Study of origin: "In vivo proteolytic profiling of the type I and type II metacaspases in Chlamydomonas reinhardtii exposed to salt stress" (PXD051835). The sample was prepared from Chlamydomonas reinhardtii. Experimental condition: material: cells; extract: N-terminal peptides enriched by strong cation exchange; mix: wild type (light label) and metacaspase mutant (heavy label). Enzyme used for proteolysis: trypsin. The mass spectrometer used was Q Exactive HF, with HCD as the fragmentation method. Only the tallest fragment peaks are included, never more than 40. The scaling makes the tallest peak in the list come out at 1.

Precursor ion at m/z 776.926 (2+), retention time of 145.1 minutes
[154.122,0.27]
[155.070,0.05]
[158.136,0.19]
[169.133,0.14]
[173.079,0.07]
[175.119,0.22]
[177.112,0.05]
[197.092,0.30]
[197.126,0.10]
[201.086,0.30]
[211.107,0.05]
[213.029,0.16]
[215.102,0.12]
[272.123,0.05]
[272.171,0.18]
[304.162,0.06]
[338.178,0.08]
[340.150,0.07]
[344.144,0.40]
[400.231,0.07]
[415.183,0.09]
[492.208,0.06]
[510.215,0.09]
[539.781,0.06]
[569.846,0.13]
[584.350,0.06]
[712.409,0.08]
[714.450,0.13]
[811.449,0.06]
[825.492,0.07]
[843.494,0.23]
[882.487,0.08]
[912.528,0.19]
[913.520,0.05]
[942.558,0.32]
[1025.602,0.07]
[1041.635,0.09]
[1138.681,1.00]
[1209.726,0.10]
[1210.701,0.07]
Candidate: [Gln->pyro-Glu]-QVESTLSLQALQPR, confident
Mods: cyclisation to pyroglutamate on the N-terminus
Molecular formula: C67H113N19O23
Intensity explained: 19%
Bond coverage: 10 of 13
Protein: Inner membrane ALBINO3-like protein 2, chloroplastic (ALB3.2, Q8LKI3)
Protein's organism: Chlamydomonas reinhardtii
Measured neutral mass: 1551.837 Da
Residues whose order the peaks leave open: Q1-V2, S4-T5, A10-L11
Ion assignments: y_1 (175.119); y_2 (272.171); y_3 (400.231); y_5 (584.350); y_6 (712.409); y_7 (825.492); y_8 (912.528); y_9 (1025.602); b_2 (211.107); b_3 (340.150); b_5-H2O (510.215)